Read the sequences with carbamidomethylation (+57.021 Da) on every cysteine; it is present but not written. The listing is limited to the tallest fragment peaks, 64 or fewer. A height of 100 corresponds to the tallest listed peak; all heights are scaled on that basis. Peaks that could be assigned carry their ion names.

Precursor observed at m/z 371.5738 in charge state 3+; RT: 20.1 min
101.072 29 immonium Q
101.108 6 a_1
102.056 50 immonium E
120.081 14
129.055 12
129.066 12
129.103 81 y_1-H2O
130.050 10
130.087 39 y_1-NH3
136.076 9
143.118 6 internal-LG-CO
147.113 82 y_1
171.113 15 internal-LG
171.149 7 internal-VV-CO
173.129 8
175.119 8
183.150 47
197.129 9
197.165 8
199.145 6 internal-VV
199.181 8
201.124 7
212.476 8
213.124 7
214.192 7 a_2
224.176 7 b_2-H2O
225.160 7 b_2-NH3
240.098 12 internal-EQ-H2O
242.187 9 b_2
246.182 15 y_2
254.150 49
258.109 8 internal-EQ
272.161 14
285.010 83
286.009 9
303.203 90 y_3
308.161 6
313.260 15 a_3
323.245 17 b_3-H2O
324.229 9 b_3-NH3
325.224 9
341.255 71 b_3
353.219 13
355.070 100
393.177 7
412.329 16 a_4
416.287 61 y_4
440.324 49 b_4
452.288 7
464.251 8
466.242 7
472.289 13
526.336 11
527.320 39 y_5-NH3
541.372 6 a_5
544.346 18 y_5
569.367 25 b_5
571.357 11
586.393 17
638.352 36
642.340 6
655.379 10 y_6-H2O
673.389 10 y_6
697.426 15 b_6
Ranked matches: {"KIVVEQLGVK": "99%"}
PTMs: none
Theoretical neutral mass: 1111.6965 Da
Mass error: +2.8 ppm
Explained intensity: 59%
Bond coverage: 8 of 9
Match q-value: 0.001
Organism: Legionella pneumophila

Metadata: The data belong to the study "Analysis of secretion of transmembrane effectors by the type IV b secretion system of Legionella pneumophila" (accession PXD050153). Sampled organism(s): Legionella pneumophila. The proteins had been digested by trypsin. The peptide ions were fragmented by HCD; the mass spectrometer was Q Exactive.